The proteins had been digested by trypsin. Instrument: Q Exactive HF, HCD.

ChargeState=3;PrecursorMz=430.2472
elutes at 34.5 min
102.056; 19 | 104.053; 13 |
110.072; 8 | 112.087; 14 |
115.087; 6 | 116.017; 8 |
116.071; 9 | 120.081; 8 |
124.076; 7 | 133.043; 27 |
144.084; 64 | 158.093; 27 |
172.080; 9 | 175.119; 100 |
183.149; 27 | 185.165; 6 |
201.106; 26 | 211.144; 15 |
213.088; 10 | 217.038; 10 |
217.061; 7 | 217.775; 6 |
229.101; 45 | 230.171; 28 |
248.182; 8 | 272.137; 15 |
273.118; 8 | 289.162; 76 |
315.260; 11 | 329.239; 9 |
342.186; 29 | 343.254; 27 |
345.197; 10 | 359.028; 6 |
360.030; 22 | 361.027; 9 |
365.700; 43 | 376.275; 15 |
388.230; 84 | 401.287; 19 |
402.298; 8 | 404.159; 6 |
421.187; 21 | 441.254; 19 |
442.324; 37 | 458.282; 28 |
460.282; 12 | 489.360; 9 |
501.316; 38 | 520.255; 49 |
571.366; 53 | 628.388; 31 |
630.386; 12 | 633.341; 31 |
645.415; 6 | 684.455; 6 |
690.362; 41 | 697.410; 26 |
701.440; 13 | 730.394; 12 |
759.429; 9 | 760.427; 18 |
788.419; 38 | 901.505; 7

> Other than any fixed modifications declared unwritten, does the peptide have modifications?
Yes. The peptide carries the following: a TMT 6/10/11-plex tag on the N-terminus and carbamidomethylation on C5.

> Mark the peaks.
- 175.119: y_1 +R
- 289.162: y_3 +GG
- 388.230: y_4 +V
- 501.316: y_5 +L
- 343.254: b_1 +(tmt)-L
- 442.324: b_2 +V
- 571.366: b_3 +E
- 628.388: b_4 +G
- 788.419: b_5 +C(cam)
- 901.505: b_6 +L
- 158.093: y_1-NH3
- 272.137: y_3-NH3
- 315.260: a_1
- 760.427: a_5
- 102.056: E immonium
- 112.087: R-NH3 immonium
- 133.043: C(cam) immonium
- 230.171: intact tag

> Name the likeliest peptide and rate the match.
  (tmt)-LVEGC(cam)LVGGR	99%

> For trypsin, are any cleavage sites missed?
No, none.

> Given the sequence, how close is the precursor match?
The calculated value is m/z 430.2463, and the resulting error is +2.0 ppm.

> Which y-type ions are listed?
y1, y3, y4 and y5.